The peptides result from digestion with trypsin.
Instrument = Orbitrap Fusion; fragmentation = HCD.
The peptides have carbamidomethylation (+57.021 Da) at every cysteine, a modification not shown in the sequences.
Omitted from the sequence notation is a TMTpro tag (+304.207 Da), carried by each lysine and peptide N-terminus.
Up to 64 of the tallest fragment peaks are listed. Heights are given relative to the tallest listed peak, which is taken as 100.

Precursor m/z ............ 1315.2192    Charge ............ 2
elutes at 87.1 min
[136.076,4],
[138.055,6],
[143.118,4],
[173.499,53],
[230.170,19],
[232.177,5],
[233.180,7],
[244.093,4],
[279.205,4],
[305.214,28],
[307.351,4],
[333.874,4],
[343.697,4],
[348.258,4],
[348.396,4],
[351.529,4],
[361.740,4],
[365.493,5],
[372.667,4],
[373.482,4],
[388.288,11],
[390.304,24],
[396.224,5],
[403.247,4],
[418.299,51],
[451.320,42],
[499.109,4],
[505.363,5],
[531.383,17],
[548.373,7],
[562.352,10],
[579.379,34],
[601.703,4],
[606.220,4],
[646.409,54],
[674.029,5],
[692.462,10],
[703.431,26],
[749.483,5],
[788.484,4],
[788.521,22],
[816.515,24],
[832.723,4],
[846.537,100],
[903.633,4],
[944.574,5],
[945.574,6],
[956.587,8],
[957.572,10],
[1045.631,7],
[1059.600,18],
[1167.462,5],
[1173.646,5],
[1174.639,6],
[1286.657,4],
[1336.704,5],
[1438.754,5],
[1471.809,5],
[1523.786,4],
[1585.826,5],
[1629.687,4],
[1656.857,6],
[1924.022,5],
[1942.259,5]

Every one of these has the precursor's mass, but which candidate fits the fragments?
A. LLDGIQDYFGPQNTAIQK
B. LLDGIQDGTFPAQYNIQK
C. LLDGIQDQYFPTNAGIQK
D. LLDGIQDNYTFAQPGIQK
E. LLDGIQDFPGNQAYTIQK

Candidate D, LLDGIQDNYTFAQPGIQK.

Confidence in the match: 0.90
Marked peaks: imm Y (136.076), int(QD) (244.093), intact tag (305.214), a1 (390.304), int(QPGI) (396.224), b1 (418.299), y1 (451.320), b2 (531.383), y2-17 (562.352), y2 (579.379), b3 (646.409), y3 (692.462), b4 (703.431), y4 (749.483), a5 (788.521), b5 (816.515), y5 (846.537), b6 (944.574), b6 isotope (945.574), y6-17 (957.572), y7 (1045.631), b7 (1059.600), b8 (1173.646), b8 isotope (1174.639), b9 (1336.704)